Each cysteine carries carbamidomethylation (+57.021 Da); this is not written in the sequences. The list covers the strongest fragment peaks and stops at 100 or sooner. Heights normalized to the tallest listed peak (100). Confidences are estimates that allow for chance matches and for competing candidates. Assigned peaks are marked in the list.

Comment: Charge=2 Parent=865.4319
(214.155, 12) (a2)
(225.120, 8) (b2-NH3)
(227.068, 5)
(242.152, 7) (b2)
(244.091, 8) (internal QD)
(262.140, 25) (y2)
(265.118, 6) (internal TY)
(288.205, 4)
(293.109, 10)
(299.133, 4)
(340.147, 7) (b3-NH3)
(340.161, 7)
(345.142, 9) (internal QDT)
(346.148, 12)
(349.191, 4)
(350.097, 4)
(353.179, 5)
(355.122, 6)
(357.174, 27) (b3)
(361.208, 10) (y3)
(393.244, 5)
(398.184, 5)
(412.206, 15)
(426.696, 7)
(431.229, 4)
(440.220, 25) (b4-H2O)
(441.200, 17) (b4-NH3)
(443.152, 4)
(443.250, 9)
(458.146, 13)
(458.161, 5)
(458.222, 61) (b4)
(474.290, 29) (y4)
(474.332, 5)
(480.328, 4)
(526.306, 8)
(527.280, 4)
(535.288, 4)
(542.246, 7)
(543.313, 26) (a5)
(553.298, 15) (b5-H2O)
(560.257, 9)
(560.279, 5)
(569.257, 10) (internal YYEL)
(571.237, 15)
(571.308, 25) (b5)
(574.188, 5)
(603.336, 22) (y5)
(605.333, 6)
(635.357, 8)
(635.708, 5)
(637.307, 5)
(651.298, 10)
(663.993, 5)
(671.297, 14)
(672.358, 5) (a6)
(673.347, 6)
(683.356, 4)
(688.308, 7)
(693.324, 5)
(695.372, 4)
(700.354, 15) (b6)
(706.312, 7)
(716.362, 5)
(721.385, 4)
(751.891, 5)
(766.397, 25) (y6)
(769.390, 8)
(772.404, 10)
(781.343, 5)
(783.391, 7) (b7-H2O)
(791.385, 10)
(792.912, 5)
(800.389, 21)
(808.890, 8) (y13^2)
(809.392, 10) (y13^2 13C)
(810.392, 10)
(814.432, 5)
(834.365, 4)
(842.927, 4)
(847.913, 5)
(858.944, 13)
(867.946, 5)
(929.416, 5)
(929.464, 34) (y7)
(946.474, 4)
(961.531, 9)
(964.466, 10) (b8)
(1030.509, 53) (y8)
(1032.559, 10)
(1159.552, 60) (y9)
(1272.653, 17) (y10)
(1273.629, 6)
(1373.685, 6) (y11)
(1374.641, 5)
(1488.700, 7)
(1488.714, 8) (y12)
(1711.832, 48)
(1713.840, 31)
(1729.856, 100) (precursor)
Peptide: LQDTIETYYELVDK
ID confidence: 99%
Modifications: none; Molecular formula: C78H120N16O28; Theoretical neutral mass: 1728.8458 Da; Precursor mass error: +2.0 ppm; Share of listed intensity explained: 57%; Backbone bonds with an ion: 12 of 13; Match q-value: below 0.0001; Organism: Caulobacter vibrioides; Precursor neutral mass: 1728.849 Da; Order not fixed by the main ion series: D13-K14

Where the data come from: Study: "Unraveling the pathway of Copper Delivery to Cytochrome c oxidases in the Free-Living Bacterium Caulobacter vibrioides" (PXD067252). The sample was prepared from Caulobacter vibrioides NA1000. The sample: strain: NA1000; material: whole cells. The proteins underwent trypsin digestion. Measurements were performed with timsTOF Pro as the instrument.